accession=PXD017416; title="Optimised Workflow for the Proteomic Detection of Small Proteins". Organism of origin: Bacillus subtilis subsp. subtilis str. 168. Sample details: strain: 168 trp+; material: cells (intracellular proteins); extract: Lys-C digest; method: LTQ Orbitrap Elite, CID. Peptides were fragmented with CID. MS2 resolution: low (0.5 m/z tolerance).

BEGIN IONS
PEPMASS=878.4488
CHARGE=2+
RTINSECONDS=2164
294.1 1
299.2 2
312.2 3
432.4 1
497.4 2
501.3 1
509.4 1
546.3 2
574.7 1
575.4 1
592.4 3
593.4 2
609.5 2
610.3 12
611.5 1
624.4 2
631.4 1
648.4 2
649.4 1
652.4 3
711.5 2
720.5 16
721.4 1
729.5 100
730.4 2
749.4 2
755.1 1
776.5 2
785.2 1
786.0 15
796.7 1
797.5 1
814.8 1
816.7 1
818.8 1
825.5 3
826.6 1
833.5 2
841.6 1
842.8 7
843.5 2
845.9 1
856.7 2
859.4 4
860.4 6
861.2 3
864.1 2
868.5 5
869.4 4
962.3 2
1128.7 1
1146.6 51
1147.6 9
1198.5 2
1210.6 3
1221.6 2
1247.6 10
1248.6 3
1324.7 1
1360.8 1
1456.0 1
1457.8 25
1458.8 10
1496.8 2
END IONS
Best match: GQIPLTPSGEMVNGDIK
Assignment confidence: very strong, 99%
Modified residues: none | Elemental formula: C75H126N20O26S | Theoretical neutral mass: 1754.8873 Da | Precursor error: -2.4 ppm | Share of listed intensity explained: 74% | Backbone bonds with an ion: 6 of 16 | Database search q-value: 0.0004 | Taxon: Bacillus subtilis | Residues the ladder does not order: G1-Q2, P4-L5, P7-V12, N13-D15, I16-K17
Identified fragments:
m/z 546.3: y5
m/z 1146.6: y11
m/z 1247.6: y12
m/z 624.4: y12++
m/z 1457.8: y14
m/z 729.5: y14++
m/z 786.0: y15++
m/z 299.2: b3
m/z 610.3: b6
m/z 1210.6: b12
m/z 1496.8: b15
m/z 720.5: y14-H2O++
m/z 592.4: b6-H2O
m/z 611.5: b6 iso1
m/z 1147.6: y11 iso1
m/z 1248.6: y12 iso1
m/z 1458.8: y14 iso1